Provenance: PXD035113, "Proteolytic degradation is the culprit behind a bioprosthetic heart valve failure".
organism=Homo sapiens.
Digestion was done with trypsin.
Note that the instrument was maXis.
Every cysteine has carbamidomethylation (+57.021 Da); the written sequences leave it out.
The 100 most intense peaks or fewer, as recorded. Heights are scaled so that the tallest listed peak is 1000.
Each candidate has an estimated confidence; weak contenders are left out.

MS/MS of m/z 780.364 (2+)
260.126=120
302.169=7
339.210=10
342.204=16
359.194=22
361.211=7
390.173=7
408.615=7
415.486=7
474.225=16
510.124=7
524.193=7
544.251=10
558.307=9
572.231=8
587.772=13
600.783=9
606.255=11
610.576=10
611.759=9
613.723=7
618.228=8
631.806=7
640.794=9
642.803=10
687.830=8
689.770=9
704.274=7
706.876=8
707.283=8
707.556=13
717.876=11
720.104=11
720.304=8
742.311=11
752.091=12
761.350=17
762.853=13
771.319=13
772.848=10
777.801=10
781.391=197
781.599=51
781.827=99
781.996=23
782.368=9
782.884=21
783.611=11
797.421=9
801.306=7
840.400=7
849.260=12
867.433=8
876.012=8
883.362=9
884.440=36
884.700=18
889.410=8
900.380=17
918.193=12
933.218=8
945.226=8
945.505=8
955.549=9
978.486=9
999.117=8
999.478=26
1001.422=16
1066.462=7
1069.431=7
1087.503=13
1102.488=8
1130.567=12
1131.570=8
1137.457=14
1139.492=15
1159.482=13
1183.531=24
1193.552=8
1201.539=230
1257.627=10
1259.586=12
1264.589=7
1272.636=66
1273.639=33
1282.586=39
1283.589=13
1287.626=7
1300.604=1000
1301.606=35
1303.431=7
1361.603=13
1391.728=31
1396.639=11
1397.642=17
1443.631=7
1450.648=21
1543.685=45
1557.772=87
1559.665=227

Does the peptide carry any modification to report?
Modifications to report: none.

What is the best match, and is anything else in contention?
VTTVASHTSDSDVPSG
Probability: 99%

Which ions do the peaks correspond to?
260.126  y3 +PSG
359.194  y4 +V
474.225  y5 +D
1001.422  y10
1159.482  y12 +AS
302.169  b3 +VTT
797.421  b8
884.440  b9 +S
999.478  b10 +D
1201.539  b12 +SD
1300.604  b13 +V
1397.642  b14 +P
1183.531  b12-H2O
1282.586  b13-H2O
1283.589  b13-H2O isotope
1301.606  b13 isotope

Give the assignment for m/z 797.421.
m/z 797.421 is identified as b8, representing the first 8 residues (VTTVASHT), charge 1+.